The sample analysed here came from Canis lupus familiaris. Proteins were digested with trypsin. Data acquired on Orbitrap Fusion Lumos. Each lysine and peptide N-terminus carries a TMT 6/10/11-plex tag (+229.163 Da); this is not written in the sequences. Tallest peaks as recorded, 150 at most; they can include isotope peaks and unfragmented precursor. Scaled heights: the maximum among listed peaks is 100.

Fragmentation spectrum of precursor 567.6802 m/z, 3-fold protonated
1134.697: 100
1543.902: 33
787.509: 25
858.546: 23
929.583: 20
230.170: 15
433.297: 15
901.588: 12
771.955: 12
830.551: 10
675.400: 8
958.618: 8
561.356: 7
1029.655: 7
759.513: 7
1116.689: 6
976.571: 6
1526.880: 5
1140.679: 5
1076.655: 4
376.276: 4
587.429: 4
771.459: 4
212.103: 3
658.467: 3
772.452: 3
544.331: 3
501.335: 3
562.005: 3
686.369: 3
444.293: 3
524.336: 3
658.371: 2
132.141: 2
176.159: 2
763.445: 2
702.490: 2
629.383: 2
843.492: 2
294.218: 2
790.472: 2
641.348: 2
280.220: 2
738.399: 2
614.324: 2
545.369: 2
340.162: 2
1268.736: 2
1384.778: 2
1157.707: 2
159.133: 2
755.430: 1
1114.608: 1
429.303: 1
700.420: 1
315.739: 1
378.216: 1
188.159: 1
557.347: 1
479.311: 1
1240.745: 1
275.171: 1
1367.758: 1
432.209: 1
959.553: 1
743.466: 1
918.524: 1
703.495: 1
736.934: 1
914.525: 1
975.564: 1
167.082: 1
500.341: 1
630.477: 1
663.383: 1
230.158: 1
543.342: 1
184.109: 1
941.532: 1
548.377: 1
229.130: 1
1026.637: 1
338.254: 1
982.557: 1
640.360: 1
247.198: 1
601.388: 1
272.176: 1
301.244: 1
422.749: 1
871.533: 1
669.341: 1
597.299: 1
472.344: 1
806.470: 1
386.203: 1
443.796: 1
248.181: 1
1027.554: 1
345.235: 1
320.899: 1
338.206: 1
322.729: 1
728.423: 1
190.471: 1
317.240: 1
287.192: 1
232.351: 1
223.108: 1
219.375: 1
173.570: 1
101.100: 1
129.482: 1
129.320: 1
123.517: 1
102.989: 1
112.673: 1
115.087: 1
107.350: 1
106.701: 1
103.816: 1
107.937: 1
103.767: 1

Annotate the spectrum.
{"376.28": "y(1)", "433.30": "y(2)", "561.36": "y(3)", "675.40": "y(4)", "338.21": "y(4)^2", "843.49": "y(6)", "914.53": "y(7)", "1114.61": "y(9)", "587.43": "b(1)", "294.22": "b(1)^2", "658.47": "b(2)", "787.51": "b(3)", "858.55": "b(4)", "929.58": "b(5)", "1026.64": "b(6)", "1140.68": "b(7)", "1268.74": "b(8)", "663.38": "b(9)^2", "544.33": "y(3)-NH3", "658.37": "y(4)-NH3", "755.43": "y(5)-NH3", "378.22": "y(5)-NH3^2", "630.48": "a(2)", "759.51": "a(3)", "830.55": "a(4)", "901.59": "a(5)", "1240.75": "a(8)", "562.01": "precursor-NH3^3", "340.16": "int(PNQ)", "230.17": "tag ion"}

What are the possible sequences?
#1 KAEAAPNQGK (99%)

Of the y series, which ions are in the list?
y1, y2, y3, y4, y6, y7 and y9.